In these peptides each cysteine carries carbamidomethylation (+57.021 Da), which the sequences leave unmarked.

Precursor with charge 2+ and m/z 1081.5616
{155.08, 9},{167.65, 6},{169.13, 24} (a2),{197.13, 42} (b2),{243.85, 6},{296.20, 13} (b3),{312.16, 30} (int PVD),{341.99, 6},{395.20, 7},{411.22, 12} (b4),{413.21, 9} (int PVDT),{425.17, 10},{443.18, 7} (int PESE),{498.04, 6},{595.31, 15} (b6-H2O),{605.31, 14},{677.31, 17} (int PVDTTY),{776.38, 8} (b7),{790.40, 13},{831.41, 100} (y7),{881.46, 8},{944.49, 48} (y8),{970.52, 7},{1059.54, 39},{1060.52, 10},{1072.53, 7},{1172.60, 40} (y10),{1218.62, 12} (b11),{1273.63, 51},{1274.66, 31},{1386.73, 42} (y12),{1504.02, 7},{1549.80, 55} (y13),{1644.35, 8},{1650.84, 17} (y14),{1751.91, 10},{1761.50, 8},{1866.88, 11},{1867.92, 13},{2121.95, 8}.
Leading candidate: VPVDTTYLTIDLPESEIEK - 0.99
PTMs: none
Calculated monoisotopic mass: 2161.1042 Da
Precursor error: +2.1 ppm
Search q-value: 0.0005
Organism: Flavobacterium johnsoniae
Neutral mass: 2161.109 Da

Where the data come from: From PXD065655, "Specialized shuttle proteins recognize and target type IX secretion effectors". Sample organism: Flavobacterium johnsoniae. Sample details: strain: CJ1827 (streptomycin-resistant derivative of ATCC 17061); material: cell lysate; medium: Casitone Yeast Extract (CYE); extract: anti-GFP co-immunoprecipitation after DSSO cross-linking. The peptides come from proteins digested with trypsin. Run on Q Exactive Plus. Fragments with a clear isotope pattern were recalculated as singly charged ions.